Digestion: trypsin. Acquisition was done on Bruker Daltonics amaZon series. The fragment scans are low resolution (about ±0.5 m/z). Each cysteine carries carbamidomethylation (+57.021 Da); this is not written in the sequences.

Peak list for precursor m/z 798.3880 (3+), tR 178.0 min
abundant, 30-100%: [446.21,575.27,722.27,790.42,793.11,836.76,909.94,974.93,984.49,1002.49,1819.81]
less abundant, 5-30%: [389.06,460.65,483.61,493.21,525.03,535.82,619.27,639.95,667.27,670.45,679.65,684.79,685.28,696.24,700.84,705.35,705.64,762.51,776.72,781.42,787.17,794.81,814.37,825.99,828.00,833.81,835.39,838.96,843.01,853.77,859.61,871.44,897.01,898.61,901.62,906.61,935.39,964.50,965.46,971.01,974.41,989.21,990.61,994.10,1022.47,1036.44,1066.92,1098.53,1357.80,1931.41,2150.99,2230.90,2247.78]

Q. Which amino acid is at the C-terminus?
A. Lysine [K].

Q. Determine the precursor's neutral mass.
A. Take the m/z, subtract 1.00728, multiply what remains by 3, and you get 2392.142 Da.

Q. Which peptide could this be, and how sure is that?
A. {"IEGNSSIIGLMLESNLFEGNQK": "99%"}

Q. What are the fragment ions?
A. 389.06: y(3); 446.21: y(4); 575.27: y(5); 639.95: y(11)²⁺; 670.45: b(13)-H2O²⁺; 679.65: b(13)²⁺; 696.24: y(12)-H2O²⁺; 705.35: y(12)²⁺; 722.27: y(6); 781.42: y(14)-H2O²⁺; 790.42: y(14)²⁺; 814.37: b(8); 835.39: y(7); 836.76: b(16)²⁺; 871.44: b(9); 909.94: b(17)²⁺; 965.46: b(18)-H2O²⁺; 974.93: b(18)²⁺; 984.49: b(10); 990.61: y(18)²⁺; 994.10: b(19)-H2O²⁺; 1036.44: y(9); 1066.92: y(20)-H2O²⁺; 1098.53: b(11)-NH3; 1357.80: b(13); 2150.99: y(20)